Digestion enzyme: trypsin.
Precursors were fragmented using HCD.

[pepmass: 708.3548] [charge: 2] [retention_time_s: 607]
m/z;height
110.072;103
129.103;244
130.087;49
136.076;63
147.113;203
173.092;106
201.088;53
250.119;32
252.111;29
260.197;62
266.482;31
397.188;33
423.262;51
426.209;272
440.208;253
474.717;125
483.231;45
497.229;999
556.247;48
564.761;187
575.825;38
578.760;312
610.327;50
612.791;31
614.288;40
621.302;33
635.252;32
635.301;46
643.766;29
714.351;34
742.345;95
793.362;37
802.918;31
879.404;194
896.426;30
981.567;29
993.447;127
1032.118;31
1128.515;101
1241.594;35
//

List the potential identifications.
AEQERQHNYLK
Certainty: very strong, 99%

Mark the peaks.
[(110.07, "Imm-H"), (129.10, "y(1)-H2O"), (130.09, "y(1)-NH3"), (136.08, "Imm-Y"), (147.11, "y(1)"), (173.09, "a(2)"), (201.09, "b(2)"), (252.11, "int HN"), (260.20, "y(2)"), (423.26, "y(3)"), (440.21, "b(7)++"), (497.23, "b(8)++"), (578.76, "b(9)++"), (614.29, "b(5)"), (635.30, "b(10)++"), (714.35, "a(6)"), (742.35, "b(6)"), (879.40, "b(7)"), (993.45, "b(8)")]

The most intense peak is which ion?
m/z 497.229 = b(8)++; the first 8 residues (AEQERQHN), charge 2+.

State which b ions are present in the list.
b2, b5, b6, b7, b8, b9 and b10.

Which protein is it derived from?
Pre-mRNA-processing-splicing factor 8 (Prpf8, Q99PV0), residues 786 to 796.